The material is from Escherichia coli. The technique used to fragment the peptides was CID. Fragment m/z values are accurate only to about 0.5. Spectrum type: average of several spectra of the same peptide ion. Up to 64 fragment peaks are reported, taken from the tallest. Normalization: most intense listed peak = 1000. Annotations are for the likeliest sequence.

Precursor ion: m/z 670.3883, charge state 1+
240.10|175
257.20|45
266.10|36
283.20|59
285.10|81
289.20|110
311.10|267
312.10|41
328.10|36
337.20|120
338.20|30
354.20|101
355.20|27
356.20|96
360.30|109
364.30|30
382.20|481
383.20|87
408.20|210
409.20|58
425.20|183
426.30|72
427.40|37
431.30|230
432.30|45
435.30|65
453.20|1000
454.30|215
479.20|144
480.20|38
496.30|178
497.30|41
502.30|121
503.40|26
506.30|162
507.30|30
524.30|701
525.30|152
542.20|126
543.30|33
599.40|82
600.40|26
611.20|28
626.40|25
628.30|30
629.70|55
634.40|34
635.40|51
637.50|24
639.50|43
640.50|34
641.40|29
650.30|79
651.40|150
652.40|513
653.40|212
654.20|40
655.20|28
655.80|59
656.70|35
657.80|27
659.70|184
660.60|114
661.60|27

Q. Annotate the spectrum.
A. {"b3": 240.10, "y3": 289.20, "b4": 311.10, "a5": 354.20, "y4": 360.30, "b5": 382.20, "b5 isotope": 383.20, "y5": 431.30, "y5 isotope": 432.30, "b6": 453.20, "b6 isotope": 454.30, "a7": 496.30, "y6": 502.30, "y6 isotope": 503.40, "b7-H2O": 506.30, "b7-H2O isotope": 507.30, "b7": 524.30, "b7 isotope": 525.30, "y7": 599.40, "y7 isotope": 600.40, "parent-H2O": 652.40}

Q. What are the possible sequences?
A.
1) APAAAAAK 0.99

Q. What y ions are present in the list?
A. y3, y4, y5, y6 and y7.

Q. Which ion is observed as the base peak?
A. The peak at m/z 453.20 belongs to b6, i.e. the first 6 residues (APAAAA), charge 1+.